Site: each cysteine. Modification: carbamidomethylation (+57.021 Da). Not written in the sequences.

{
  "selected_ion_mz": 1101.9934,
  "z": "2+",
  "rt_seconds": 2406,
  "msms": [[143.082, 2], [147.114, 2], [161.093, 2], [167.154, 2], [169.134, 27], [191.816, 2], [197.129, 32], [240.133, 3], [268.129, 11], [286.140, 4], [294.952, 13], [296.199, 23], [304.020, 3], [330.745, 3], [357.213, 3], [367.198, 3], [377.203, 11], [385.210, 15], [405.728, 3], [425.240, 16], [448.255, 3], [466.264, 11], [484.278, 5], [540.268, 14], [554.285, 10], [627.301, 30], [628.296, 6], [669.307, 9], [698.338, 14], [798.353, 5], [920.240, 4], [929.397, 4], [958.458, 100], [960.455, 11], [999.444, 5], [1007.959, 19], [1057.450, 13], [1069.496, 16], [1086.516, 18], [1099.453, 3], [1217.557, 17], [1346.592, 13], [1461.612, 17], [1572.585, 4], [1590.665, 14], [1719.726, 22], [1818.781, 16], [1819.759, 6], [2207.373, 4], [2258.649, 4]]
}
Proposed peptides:
* STPVVEEDEMQPYASYTEK | secure, 99%
Mods: none; Chemical formula: C95H143N21O37S; Precursor mass error: +2.2 ppm; Cleavages seen: 14 of 18; Protein: Cell surface glycoprotein CD200 receptor 1 (CD200R1, Q8TD46); Measured neutral mass: 2201.972 Da; Order not shown by the fragments: S1-T2, E7-D8, P12-Y13, T17-E18
Peak labels: 147.114 = y1 +K, 377.203 = y3 +TE, 540.268 = y4 +Y, 627.301 = y5 +S, 698.338 = y6 +A, 958.458 = y8 +PY, 1086.516 = y9 +Q, 1217.557 = y10 +M, 1346.592 = y11 +E, 1590.665 = y13 +ED, 1719.726 = y14 +E, 1818.781 = y15 +V, 1007.959 = y17(2+) +PV, 286.140 = b3 +STP, 385.210 = b4 +V, 484.278 = b5 +V, 1069.496 = y9-NH3, 999.444 = y17-NH3(2+), 268.129 = b3-H2O, 367.198 = b4-H2O, 466.264 = b5-H2O, 161.093 = a2, 357.213 = a4, 169.134 = int. PV-CO, 197.129 = int. PV, 296.199 = int. PVV, 425.240 = int. PVVE, 554.285 = int. PVVEE, 669.307 = int. PVVEED

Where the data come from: This sample is of Homo sapiens origin. Precursors were fragmented using HCD.